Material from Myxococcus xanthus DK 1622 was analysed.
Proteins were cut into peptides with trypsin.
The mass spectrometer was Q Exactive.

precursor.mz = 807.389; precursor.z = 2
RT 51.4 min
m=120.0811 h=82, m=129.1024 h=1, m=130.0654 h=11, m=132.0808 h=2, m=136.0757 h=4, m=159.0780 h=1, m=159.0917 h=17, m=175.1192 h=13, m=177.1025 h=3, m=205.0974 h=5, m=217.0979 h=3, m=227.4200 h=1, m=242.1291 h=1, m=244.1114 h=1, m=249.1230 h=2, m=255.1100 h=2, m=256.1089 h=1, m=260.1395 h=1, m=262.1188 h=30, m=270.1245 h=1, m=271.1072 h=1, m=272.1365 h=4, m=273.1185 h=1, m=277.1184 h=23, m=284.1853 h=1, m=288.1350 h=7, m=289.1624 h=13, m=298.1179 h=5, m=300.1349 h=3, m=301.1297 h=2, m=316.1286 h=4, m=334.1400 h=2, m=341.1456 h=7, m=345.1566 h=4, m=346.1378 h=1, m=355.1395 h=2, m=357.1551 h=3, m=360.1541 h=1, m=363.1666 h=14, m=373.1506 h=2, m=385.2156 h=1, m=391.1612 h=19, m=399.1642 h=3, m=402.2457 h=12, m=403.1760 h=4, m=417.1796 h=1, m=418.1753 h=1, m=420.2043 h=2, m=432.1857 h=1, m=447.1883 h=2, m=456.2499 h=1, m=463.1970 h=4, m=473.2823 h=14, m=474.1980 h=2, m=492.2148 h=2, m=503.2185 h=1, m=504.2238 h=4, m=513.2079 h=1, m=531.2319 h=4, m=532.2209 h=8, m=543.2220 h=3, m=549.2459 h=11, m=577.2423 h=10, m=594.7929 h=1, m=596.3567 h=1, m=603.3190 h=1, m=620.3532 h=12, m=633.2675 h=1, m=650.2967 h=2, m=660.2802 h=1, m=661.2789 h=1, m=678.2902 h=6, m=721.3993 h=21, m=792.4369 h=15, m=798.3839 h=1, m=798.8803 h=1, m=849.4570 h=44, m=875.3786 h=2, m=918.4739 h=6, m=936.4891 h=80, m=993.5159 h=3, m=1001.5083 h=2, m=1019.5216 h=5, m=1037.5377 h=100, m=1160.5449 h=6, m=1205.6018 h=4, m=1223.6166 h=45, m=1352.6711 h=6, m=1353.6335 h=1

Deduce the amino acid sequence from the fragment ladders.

Charge 2+ and m/z 807.389 put the neutral mass of the precursor at 1612.763 Da.

y series, read from the C-terminus, beginning at water plus a proton (19.018):
y1 175.1192: +156.1014 = R
y2 289.1624: +114.0432 = N
y3 402.2457: +113.0833 = L/I
y4 473.2823: +71.0366 = A
y5 620.3532: +147.0709 = F
y6 721.3993: +101.0461 = T
y7 792.4369: +71.0376 = A
y8 849.4570: +57.0201 = G
y9 936.4891: +87.0321 = S
y10 1037.5377: +101.0486 = T
y11 1223.6166: +186.0789 = W
y12 1352.6711: +129.0545 = E
From: last y ion; to: whole peptide (MH+); difference: 261.10 = possibly F + N (order not shown)

b ions read from the N-terminal end; the starting point is a proton (1.007):
b ion 262.1188: +261.1115 = possibly F + N (order not shown)
b ion 391.1612: +129.0424 = E
b ion 577.2423: +186.0811 = W
b ion 678.2902: +101.0479 = T

From these steps alone: (261.1115 Da)EWTSGATFALNR. Any L could be I.

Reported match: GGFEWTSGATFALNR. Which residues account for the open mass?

261.1115 = GGF (calculated 261.111)
Whole peptide: calculated 1612.763 Da, measured 1612.763.

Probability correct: 99%
Peak labels: 120.0811 F immonium, 159.0917 W immonium, 175.1192 y1, 177.1025 int(GF-CO), 205.0974 int(GF), 244.1114 b3-H2O, 249.1230 int(TF), 260.1395 int(WT-CO), 262.1188 b3, 270.1245 int(WT-H2O), 272.1365 y2-NH3, 277.1184 int(FE), 288.1350 int(WT), 289.1624 y2, 298.1179 int(EW-H2O), 316.1286 int(EW), 334.1400 int(GFE), 363.1666 a4, 373.1506 b4-H2O, 385.2156 y3-NH3, 391.1612 b4, 399.1642 int(EWT-H2O), 402.2457 y3, 417.1796 int(EWT), 432.1857 int(WTSG), 463.1970 int(FEW), 473.2823 y4, 549.2459 a5, 577.2423 b5, 603.3190 y5-NH3, 620.3532 y5, 650.2967 a6, 660.2802 b6-H2O, 678.2902 b6, 721.3993 y6, 792.4369 y7, 798.3839 prec-H2O^2, 798.8803 prec-NH3^2, 849.4570 y8, 918.4739 y9-H2O, 936.4891 y9, 1019.5216 y10-H2O, 1037.5377 y10, 1205.6018 y11-H2O, 1223.6166 y11, 1352.6711 y12